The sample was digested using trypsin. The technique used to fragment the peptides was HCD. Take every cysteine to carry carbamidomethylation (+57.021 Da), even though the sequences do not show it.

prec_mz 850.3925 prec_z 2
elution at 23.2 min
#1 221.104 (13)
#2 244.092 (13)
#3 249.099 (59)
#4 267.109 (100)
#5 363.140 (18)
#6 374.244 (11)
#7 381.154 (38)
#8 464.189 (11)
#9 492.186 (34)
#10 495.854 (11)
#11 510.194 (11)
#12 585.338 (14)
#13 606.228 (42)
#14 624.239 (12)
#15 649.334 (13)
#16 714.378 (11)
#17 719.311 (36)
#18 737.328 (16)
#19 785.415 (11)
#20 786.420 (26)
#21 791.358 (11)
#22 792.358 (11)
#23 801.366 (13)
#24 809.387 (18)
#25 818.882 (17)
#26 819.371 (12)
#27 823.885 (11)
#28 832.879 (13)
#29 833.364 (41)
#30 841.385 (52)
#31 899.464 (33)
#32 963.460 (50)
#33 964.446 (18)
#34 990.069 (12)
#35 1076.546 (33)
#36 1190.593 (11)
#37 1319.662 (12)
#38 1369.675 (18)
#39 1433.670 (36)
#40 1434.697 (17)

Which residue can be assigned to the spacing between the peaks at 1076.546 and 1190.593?
The peaks are 114.047 apart, matching asparagine (N) with residue mass 114.043.

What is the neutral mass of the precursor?
Multiplying (m/z − 1.00728) by 2 gives a neutral mass of 1698.770 Da.

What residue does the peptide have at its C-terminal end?
Residue: lysine (K).

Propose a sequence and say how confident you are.
#1 EHNENLNAEM[Oxidation]QNLK (prob. 99%)

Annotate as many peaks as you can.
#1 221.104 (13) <?>
#2 244.092 (13) <NE internal>
#3 249.099 (59) <b2-H2O>
#4 267.109 (100) <b2>
#5 363.140 (18) <b3-H2O>
#6 374.244 (11) <y3>
#7 381.154 (38) <b3>
#8 464.189 (11) <?>
#9 492.186 (34) <b4-H2O>
#10 495.854 (11) <?>
#11 510.194 (11) <b4>
#12 585.338 (14) <y5-CH4SO>
#13 606.228 (42) <b5-H2O>
#14 624.239 (12) <b5>
#15 649.334 (13) <y5>
#16 714.378 (11) <y6-CH4SO>
#17 719.311 (36) <b6-H2O>
#18 737.328 (16) <b6>
#19 785.415 (11) <y7-CH4SO>
#20 786.420 (26) <?>
#21 791.358 (11) <?>
#22 792.358 (11) <?>
#23 801.366 (13) <?>
#24 809.387 (18) <?>
#25 818.882 (17) <?>
#26 819.371 (12) <?>
#27 823.885 (11) <?>
#28 832.879 (13) <?>
#29 833.364 (41) <b7-H2O>
#30 841.385 (52) <precursor-H2O++>
#31 899.464 (33) <y8-CH4SO>
#32 963.460 (50) <y8>
#33 964.446 (18) <?>
#34 990.069 (12) <?>
#35 1076.546 (33) <y9>
#36 1190.593 (11) <y10>
#37 1319.662 (12) <?>
#38 1369.675 (18) <y12-CH4SO>
#39 1433.670 (36) <y12>
#40 1434.697 (17) <?>

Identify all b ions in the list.
b2, b3, b4, b5 and b6.